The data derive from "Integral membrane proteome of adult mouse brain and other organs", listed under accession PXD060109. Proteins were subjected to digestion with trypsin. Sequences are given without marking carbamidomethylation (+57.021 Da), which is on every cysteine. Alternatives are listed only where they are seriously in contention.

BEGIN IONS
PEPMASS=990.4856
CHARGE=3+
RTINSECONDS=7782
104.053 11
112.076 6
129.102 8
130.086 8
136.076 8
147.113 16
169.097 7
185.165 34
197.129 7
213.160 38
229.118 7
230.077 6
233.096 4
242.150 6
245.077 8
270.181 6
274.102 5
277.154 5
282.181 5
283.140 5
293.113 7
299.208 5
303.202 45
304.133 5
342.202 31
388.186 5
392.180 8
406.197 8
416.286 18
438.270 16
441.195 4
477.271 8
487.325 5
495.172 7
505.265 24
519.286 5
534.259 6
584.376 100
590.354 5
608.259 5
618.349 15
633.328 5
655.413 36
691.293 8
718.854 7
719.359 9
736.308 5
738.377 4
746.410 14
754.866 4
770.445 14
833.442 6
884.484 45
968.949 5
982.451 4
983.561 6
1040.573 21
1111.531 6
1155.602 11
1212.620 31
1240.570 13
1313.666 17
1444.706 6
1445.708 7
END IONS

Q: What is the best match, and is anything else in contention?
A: IVEYLQSYDEITAMTGDGVNDAPALK[Formyl]K
Reliability: very likely, 90%

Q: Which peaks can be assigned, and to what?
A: 147.113 y1, 303.202 y2, 416.286 y3, 487.325 y4, 584.376 y5, 655.413 y6, 770.445 y7, 884.484 y8, 1040.573 y10, 1155.602 y11, 1212.620 y12, 1313.666 y13, 1444.706 y14, 213.160 b2, 342.202 b3, 505.265 b4, 618.349 b5, 746.410 b6, 833.442 b7, 1111.531 b9, 1240.570 b10, 129.102 y1-H2O, 130.086 y1-NH3, 185.165 a2, 477.271 a4, 590.354 a5, 169.097 internal-AP, 229.118 internal-VE, 230.077 internal-ND, 233.096 internal-MT, 242.150 internal-LQ, 245.077 internal-DE, 270.181 internal-LK[Formyl], 274.102 internal-TGD, 277.154 internal-YL, 282.181 internal-PAL, 293.113 internal-EY, 304.133 internal-TAM, 388.186 internal-EYL-H2O, 392.180 internal-VEY, 406.197 internal-EYL, 438.270 internal-PALK[Formyl], 495.172 internal-SYDE, 534.259 internal-EYLQ, 104.053 imm(M), 136.076 imm(Y), 1445.708 y14 M+1